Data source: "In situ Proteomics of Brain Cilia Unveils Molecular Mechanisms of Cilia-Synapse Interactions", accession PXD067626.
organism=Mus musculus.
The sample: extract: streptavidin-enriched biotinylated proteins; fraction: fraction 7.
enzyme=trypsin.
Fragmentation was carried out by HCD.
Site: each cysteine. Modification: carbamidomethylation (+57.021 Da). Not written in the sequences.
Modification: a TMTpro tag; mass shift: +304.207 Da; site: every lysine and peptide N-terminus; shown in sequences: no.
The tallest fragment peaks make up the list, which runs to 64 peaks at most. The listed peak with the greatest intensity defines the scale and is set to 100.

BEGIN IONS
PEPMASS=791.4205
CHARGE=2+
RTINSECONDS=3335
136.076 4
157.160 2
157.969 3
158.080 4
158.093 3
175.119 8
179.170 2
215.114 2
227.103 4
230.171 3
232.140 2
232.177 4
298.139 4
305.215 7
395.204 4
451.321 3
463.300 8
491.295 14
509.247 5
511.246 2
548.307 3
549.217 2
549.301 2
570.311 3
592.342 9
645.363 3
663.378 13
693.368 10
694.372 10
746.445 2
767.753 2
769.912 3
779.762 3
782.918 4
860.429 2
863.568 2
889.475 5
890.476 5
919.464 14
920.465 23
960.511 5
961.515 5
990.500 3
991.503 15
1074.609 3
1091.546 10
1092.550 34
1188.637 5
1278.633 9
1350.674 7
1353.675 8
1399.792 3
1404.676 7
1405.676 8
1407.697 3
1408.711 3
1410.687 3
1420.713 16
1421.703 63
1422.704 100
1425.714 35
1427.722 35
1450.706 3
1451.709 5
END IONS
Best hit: WTAPEALNYGR
Reliability: 99%
Monoisotopic mass: 1580.8272 Da | Intensity explained: 24% | Bonds covered: 9 of 10 | Observed mass: 1580.826 Da | Residues whose order the peaks leave open: P4-E5
Identified fragments: 136.08 -> Y immonium, 158.09 -> y1-NH3, 175.12 -> y1, 215.11 -> y2-NH3, 232.14 -> y2, 298.14 -> APE internal, 305.22 -> tag ion, 395.20 -> y3, 463.30 -> a1, 491.30 -> b1, 509.25 -> y4, 592.34 -> b2, 645.36 -> b3-H2O, 663.38 -> b3, 693.37 -> y6, 889.48 -> b5, 890.48 -> b5 isotope, 919.46 -> y8, 960.51 -> b6, 961.52 -> b6 isotope, 990.50 -> y9, 1091.55 -> y10